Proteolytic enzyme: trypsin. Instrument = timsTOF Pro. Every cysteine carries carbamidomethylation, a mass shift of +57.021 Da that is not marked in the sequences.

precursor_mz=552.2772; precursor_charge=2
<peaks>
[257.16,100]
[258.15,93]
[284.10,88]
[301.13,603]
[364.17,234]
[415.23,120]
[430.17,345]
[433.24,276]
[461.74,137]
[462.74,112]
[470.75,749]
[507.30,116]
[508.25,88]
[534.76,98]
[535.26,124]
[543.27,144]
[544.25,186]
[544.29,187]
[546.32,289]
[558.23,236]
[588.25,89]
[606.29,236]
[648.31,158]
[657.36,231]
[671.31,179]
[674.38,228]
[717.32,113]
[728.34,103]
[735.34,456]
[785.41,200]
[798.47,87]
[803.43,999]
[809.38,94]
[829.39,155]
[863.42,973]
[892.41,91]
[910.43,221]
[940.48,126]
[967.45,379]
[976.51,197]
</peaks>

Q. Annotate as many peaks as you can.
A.
| m/z | ion |
|---|---|
| 257.16 | y2-H2O |
| 258.15 | y2-NH3 |
| 301.13 | b2 |
| 415.23 | y4-H2O |
| 430.17 | b3 |
| 433.24 | y4 |
| 461.74 | y8-H2O++ |
| 470.75 | y8++ |
| 508.25 | int(HEQL) |
| 543.27 | parent-H2O++ |
| 546.32 | y5 |
| 558.23 | b4 |
| 657.36 | y6-NH3 |
| 671.31 | b5 |
| 674.38 | y6 |
| 728.34 | b6 |
| 785.41 | y7-H2O |
| 803.43 | y7 |
| 829.39 | b7 |
| 940.48 | y8 |

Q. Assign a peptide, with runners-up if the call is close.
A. YHEQLGTQK
Assignment confidence: confident, 99%
Alternative assignments: none in contention